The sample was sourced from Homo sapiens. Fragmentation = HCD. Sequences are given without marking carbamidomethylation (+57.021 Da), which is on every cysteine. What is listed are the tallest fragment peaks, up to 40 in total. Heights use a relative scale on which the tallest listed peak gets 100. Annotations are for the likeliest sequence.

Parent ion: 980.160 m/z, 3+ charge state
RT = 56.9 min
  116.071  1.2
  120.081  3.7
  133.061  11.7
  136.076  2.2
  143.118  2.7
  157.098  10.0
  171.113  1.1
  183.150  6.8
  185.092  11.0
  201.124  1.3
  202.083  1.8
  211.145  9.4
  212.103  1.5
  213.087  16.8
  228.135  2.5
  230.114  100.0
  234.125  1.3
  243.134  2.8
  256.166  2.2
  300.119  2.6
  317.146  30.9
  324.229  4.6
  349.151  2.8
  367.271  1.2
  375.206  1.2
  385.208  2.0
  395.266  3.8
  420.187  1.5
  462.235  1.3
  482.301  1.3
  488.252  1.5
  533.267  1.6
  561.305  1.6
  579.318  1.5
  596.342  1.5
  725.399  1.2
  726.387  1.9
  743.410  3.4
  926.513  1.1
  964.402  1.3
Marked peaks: {"y1": 133.061, "y2": 230.114, "y3": 317.146, "b3": 256.166, "b4": 385.208, "b9": 964.402, "y2-H2O": 212.103, "y2-NH3": 213.087, "y3-NH3": 300.119, "int LG-CO": 143.118, "int SP-CO": 157.098, "int LG": 171.113, "int IP-CO": 183.150, "int SP": 185.092, "int IS": 201.124, "int IP": 211.145, "int NL": 228.135, "int LE": 243.134, "int IPL": 324.229, "int YAN": 349.151, "int PLLA": 395.266, "int YANL": 462.235, "int PLLAS": 482.301, "Imm-F": 120.081, "Imm-Y": 136.076}
Likeliest peptide: AALEFEDGMYANLGIGIPLLASN[Deamidated]FISPN
Reliability: 0.20
Could also be: AALEFEDGMYAN[Deamidated]LGIGIPLLASNFISPN (prob. 0.20); AALEFEDGMYANLGIGIPLLASNFISPN as its M+1 isotope (prob. 0.15)
Measured neutral mass: 2937.458 Da